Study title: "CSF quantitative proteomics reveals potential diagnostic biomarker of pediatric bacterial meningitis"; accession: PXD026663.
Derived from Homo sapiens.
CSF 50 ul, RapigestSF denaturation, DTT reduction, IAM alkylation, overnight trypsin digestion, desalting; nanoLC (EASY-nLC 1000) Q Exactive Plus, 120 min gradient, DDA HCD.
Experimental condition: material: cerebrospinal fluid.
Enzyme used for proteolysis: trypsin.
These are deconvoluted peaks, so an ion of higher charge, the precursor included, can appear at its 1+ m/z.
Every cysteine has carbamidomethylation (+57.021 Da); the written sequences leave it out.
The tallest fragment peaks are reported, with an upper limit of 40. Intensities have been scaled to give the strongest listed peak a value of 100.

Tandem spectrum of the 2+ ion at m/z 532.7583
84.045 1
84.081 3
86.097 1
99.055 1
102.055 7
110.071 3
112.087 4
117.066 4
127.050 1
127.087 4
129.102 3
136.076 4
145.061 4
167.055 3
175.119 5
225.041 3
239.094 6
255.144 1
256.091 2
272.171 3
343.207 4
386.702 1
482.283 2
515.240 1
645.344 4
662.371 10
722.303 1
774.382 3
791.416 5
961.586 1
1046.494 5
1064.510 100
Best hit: GSEEYRAPR
ID confidence: high, 99%
Calculated monoisotopic mass: 1063.5047 Da | Error: -2.5 ppm | Intensity explained: 82% | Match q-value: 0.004 | Precursor neutral mass: 1063.502 Da
Peak identities: 84.045 [imm(E-H2O)], 102.055 [imm(E)], 112.087 [imm(R-NH3)], 117.066 [a2], 127.050 [b2-H2O], 136.076 [imm(Y)], 145.061 [b2], 175.119 [y1], 255.144 [y2-NH3], 256.091 [b3-H2O], 272.171 [y2], 343.207 [y3], 482.283 [y4-NH3], 645.344 [y5-NH3], 662.371 [y5], 722.303 [b6], 774.382 [y6-NH3], 791.416 [y6], 1064.510 [parent]